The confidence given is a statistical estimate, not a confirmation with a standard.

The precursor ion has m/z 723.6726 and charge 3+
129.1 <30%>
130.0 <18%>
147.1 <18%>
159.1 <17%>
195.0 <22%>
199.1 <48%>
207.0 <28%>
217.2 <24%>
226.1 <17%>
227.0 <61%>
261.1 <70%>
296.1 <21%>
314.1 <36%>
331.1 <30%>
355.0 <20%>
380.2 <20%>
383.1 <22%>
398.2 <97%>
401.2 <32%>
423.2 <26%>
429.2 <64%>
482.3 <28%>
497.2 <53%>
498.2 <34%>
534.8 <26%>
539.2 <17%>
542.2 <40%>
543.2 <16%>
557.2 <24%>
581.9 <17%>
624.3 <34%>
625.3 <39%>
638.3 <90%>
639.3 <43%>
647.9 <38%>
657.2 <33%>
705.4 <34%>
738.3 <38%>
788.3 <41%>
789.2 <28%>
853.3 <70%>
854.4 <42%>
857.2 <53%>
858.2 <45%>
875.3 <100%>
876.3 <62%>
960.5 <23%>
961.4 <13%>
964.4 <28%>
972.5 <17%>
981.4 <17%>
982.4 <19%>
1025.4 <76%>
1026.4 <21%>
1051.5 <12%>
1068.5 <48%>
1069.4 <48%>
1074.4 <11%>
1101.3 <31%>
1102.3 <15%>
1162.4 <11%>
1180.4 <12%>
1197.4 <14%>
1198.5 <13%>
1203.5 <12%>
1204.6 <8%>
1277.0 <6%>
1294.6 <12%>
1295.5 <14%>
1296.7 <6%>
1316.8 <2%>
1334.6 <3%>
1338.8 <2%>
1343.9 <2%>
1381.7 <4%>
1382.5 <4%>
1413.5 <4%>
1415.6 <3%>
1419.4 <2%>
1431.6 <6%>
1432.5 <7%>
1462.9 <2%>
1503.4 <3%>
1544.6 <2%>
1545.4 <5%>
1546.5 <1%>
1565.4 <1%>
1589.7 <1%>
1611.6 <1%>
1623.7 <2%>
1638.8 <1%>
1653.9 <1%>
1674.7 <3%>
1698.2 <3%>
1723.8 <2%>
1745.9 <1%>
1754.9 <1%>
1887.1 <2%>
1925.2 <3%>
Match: SFGHIDMSPESQDLQVHGGK 0.99
PTMs: none; Molecular formula: C92H141N27O32S; Theoretical neutral mass: 2167.9957 Da; Mass error: +0.1 ppm; Explained intensity: 51%; Bond coverage: 15 of 19; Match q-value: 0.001; Specificity: one end was not made by the enzyme; Order not fixed by the main ion series: S1-H4
Assigned peaks:
m/z 875.3: b8
m/z 398.2: y4
m/z 261.1: y3
m/z 853.3: y8
m/z 429.2: b4
m/z 876.3: b8 iso1
m/z 497.2: y5
m/z 857.2: b8-H2O
m/z 1068.5: y10
m/z 854.4: y8 iso1
m/z 788.3: b7
m/z 542.2: b5
m/z 625.3: y6
m/z 647.9: y12++
m/z 738.3: y7
m/z 657.2: b6
m/z 1101.3: b10
m/z 129.1: y1-H2O
m/z 964.4: y9-NH3
m/z 207.0: a2
m/z 534.8: y10++
m/z 380.2: y4-H2O
m/z 147.1: y1
m/z 972.5: b9
m/z 981.4: y9
m/z 543.2: b5 iso1
m/z 1102.3: b10 iso1
m/z 1197.4: y11
m/z 1294.6: y12
m/z 1431.6: b13
m/z 1382.5: y13 iso1
m/z 1413.5: b13-H2O
m/z 1381.7: y13
m/z 1544.6: b14

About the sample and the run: Species of origin: Xenopus laevis. The sample: material: egg extract; extract: biotinylated H3.3 N-terminal tail peptide pull-down, streptavidin beads. Protein digestion was performed with trypsin. Setup: Orbitrap Fusion, HCD. Fragment m/z values are accurate only to about 0.5.